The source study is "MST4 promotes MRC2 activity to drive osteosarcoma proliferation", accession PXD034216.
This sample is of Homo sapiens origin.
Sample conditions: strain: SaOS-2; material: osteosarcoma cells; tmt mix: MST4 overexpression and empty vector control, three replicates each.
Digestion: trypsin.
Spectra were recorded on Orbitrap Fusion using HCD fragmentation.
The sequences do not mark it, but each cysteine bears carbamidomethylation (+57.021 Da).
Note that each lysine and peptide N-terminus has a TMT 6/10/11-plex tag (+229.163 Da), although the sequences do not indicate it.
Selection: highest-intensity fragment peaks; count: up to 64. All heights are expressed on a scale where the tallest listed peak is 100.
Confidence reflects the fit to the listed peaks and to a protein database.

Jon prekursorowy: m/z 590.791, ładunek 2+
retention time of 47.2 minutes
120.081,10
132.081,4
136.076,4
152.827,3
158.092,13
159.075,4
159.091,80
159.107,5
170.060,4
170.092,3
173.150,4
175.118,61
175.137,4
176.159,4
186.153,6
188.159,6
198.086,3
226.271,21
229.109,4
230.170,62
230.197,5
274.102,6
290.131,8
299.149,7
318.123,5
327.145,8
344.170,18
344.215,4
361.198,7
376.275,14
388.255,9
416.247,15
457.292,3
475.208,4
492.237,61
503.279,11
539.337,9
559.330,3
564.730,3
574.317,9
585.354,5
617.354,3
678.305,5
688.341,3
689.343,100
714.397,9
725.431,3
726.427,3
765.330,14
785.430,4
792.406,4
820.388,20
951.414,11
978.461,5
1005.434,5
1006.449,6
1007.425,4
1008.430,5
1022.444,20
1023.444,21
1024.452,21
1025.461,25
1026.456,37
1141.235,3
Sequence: WSADMWR
Probability: 99%
Molecular formula: C51[13C]4H78N13[15N]O13S
Monoisotopic mass: 1179.5698 Da
Share of listed intensity explained: 62%
Protein match: N-terminal kinase-like protein (SCYL1, Q96KG9)
Taxon: Homo sapiens
Fragment annotation:
120.081,10 = unknown
132.081,4 = unknown
136.076,4 = unknown
152.827,3 = unknown
158.092,13 = y1-17
159.075,4 = internal-SA
159.091,80 = W immonium
159.107,5 = unknown
170.060,4 = unknown
170.092,3 = unknown
173.150,4 = unknown
175.118,61 = y1
175.137,4 = unknown
176.159,4 = unknown
186.153,6 = unknown
188.159,6 = unknown
198.086,3 = unknown
226.271,21 = unknown
229.109,4 = unknown
230.170,62 = intact tag
230.197,5 = unknown
274.102,6 = internal-SAD
290.131,8 = internal-MW-28
299.149,7 = unknown
318.123,5 = internal-MW
327.145,8 = unknown
344.170,18 = y2-17
344.215,4 = unknown
361.198,7 = y2
376.275,14 = unknown
388.255,9 = a1
416.247,15 = b1
457.292,3 = unknown
475.208,4 = y3-17
492.237,61 = y3
503.279,11 = b2
539.337,9 = unknown
559.330,3 = unknown
564.730,3 = unknown
574.317,9 = b3
585.354,5 = unknown
617.354,3 = unknown
678.305,5 = y5
688.341,3 = unknown
689.343,100 = b4
714.397,9 = unknown
725.431,3 = unknown
726.427,3 = unknown
765.330,14 = y6
785.430,4 = unknown
792.406,4 = unknown
820.388,20 = b5
951.414,11 = unknown
978.461,5 = a6
1005.434,5 = unknown
1006.449,6 = b6
1007.425,4 = unknown
1008.430,5 = unknown
1022.444,20 = unknown
1023.444,21 = unknown
1024.452,21 = unknown
1025.461,25 = unknown
1026.456,37 = unknown
1141.235,3 = unknown